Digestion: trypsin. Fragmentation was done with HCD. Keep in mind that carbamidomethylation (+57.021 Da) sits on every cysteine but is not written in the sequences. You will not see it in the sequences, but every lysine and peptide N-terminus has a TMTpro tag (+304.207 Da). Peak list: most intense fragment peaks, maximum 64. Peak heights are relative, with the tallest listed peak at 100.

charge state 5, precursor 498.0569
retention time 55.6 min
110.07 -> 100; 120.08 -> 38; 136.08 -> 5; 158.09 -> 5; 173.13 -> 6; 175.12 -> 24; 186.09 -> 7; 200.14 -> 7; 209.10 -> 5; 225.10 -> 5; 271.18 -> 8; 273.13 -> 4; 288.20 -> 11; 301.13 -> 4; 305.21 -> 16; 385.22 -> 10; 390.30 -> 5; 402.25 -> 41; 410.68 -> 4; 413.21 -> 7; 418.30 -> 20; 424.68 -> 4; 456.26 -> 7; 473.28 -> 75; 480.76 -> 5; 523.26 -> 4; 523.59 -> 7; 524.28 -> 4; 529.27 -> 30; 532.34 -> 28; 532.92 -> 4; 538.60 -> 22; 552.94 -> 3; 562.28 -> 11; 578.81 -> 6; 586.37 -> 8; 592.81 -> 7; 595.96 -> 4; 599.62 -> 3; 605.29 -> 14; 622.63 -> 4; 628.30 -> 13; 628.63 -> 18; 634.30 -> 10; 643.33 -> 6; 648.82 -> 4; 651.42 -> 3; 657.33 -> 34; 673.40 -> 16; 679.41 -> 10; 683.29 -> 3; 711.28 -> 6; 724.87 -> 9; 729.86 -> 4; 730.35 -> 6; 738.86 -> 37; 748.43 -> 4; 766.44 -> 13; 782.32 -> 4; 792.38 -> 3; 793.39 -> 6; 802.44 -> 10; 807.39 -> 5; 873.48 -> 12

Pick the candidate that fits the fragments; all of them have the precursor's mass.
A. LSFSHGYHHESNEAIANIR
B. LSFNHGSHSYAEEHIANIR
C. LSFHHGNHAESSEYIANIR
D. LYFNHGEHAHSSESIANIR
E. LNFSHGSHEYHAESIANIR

E, LNFSHGSHEYHAESIANIR.

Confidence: 99%
Annotation:
- imm H, 110.07
- y(4), 473.28
- y(3), 402.25
- imm F, 120.08
- b(10)²⁺, 738.86
- b(9)²⁺, 657.33
- b(2), 532.34
- y(1), 175.12
- b(11)³⁺, 538.60
- b(1), 418.30
- intact tag, 305.21
- y(6), 673.40
- b(13)³⁺, 605.29
- b(4), 766.44
- y(8), 873.48
- y(2), 288.20
- b(12)³⁺, 562.28
- y(3)-NH3, 385.22
- b(3), 679.41
- y(7), 802.44
- b(14)³⁺, 634.30
- y(5), 586.37
- y(2)-NH3, 271.18
- b(8)²⁺, 592.81
- y(4)-NH3, 456.26
- internal AN, 186.09
- b(10)-NH3²⁺, 730.35
- internal SH, 225.10
- imm Y, 136.08
- a(1), 390.30
- y(1)-NH3, 158.09
- b(11)²⁺, 807.39
- b(6)²⁺, 480.76
- internal HA, 209.10
- b(9)-NH3²⁺, 648.82
- b(10)-H2O²⁺, 729.86
- internal YH-CO, 273.13
- b(4)-H2O, 748.43
- b(7)²⁺, 524.28
- internal YH, 301.13
- y(14)²⁺, 792.38
- a(3), 651.42